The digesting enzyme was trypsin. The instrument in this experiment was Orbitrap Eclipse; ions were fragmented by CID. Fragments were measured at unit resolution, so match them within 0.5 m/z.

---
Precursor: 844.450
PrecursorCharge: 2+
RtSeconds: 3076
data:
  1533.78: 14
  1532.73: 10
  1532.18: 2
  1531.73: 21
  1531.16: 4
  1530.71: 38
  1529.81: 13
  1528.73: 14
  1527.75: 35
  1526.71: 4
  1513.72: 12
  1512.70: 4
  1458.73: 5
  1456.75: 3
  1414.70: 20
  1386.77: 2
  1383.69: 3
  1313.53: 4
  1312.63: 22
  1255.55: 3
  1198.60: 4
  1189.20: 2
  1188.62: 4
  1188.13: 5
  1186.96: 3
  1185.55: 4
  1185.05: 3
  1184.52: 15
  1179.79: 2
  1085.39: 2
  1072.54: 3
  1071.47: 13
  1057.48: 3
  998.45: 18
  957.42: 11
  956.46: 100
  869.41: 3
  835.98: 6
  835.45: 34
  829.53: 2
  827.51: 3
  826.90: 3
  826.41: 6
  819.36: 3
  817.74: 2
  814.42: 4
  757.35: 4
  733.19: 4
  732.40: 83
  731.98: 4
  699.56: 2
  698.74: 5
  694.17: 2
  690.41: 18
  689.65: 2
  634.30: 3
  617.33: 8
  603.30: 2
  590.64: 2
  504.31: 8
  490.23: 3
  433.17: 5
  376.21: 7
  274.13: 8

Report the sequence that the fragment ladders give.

The precursor m/z of 844.450 at charge 2+ translates to a neutral mass of 1686.885 Da.

The y series is read from the C-terminus and starts from water plus a proton (19.018):
y2 274.13: +255.11 = possibly R + V (order not shown)
y4 490.23: +216.10 = possibly D + T, or E + S (order not shown)
y5 603.30: +113.07 = L/I
y6 690.41: +87.11 = S
y7 819.36: +128.95 = E
y8 956.46: +137.10 = H
y9 1071.47: +115.01 = D
y10 1184.52: +113.05 = L/I
y11 1255.55: +71.03 = A
y12 1312.63: +57.08 = G
Final y -> MH+: 375.26 = A with the terminal +304.21

Reading the b ions from the N-terminus, with a proton (1.007) as the start:
b1 376.21: +375.20 = A with the terminal +304.21
b2 433.17: +56.96 = G
b3 504.31: +71.14 = A
b4 617.33: +113.02 = L/I
b5 732.40: +115.07 = D
b6 869.41: +137.01 = H
b7 998.45: +129.04 = E
b8 1085.39: +86.94 = S
b9 1198.60: +113.21 = L/I
b11 1414.70: +216.10 = possibly D + T, or E + S (order not shown)
b12 1513.72: +99.02 = V
MH+ minus water minus the last b ion: 156.16 = R

These steps get as far as (+304.21)-AGALDHESL<gap 216.10>VR, leaving the gaps open. Any L could be I.

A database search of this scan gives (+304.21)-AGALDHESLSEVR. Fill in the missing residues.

Gap 216.10 -> SE (216.075)
The whole peptide comes to 1686.886 Da, against 1686.885 measured.

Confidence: 0.99
Peak labels:
y2 274.13
b1 376.21
b2 433.17
y4 490.23
b3 504.31
y5 603.30
b4 617.33
y6 690.41
b5 732.40
y7 819.36
prec-18^2 835.45
b6 869.41
y8 956.46
y8 iso1 957.42
b7 998.45
y9 1071.47
y9 iso1 1072.54
b8 1085.39
y10 1184.52
b9 1198.60
y11 1255.55
y12 1312.63
y12 iso1 1313.53
a11 1386.77
b11 1414.70
b12 1513.72